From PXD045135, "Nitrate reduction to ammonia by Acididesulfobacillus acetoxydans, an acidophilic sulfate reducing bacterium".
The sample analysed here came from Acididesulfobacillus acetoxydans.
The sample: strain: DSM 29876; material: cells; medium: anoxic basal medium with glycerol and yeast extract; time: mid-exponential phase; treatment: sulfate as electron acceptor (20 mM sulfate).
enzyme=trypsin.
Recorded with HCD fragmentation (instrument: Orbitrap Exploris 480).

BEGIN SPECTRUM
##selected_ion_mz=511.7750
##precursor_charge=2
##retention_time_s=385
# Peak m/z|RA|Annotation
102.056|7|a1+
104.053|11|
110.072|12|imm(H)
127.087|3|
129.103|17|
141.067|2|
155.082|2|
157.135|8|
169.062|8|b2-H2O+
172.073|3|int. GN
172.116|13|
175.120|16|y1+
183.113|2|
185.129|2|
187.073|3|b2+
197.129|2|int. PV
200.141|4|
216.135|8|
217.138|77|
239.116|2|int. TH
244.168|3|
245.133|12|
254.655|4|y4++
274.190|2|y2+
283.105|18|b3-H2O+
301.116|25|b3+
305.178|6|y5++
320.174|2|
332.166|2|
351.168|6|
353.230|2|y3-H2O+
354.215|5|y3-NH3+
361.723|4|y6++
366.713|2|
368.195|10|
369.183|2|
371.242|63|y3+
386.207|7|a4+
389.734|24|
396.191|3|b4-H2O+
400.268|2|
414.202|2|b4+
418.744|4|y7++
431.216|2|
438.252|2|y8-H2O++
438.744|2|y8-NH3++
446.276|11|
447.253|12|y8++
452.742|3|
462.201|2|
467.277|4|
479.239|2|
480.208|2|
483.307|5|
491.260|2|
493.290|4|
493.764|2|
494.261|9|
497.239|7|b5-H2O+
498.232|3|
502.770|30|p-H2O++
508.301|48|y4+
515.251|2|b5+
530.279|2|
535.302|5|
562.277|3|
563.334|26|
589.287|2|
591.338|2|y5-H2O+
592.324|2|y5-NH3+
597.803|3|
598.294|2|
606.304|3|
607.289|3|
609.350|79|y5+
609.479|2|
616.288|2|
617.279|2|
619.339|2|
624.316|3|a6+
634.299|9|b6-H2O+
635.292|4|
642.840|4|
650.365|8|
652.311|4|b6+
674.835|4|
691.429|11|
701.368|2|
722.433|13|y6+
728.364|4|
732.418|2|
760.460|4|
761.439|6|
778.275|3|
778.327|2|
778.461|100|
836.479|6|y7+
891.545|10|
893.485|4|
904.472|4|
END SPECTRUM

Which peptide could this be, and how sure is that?
EGNITHPVR
Confidence: very strong, 99%
Runners-up: none in contention

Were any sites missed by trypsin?
Missed cleavages: none.

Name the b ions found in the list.
b2, b3, b4, b5 and b6.

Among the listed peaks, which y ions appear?
y1, y2, y3, y4, y5, y6, y7 and y8.